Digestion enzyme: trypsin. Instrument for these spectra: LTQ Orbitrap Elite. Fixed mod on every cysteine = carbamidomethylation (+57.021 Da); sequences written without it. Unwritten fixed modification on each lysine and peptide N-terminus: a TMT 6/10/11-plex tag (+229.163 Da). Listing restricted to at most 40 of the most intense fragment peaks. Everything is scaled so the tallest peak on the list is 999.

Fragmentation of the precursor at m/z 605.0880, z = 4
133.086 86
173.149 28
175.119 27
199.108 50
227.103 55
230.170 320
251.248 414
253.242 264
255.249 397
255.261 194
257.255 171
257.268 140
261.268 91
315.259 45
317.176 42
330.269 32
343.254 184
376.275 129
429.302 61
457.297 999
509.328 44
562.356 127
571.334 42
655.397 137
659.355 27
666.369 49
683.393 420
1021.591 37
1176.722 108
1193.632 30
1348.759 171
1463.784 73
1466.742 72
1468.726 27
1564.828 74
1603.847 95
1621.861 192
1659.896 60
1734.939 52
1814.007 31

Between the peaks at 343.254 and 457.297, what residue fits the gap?
gap=114.043; residue=asparagine (N); residue mass=114.043

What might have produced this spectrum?
LNPEIGTDGDKEQWK [high, 99%]

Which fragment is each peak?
{"b2": 457.297, "b4": 683.393, "cleaved tag": 230.170, "y10": 1621.861, "b1": 343.254, "y7": 1348.759, "a4": 655.397, "y1": 376.275, "y2": 562.356, "y5": 1176.722, "y10-H2O": 1603.847, "y9": 1564.828, "y8": 1463.784, "a2": 429.302, "internal-PE": 227.103, "y11": 1734.939, "internal-PE-CO": 199.108, "b4-NH3": 666.369, "a1": 315.259, "internal-GDKE": 659.355}

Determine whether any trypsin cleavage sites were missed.
1, after K11.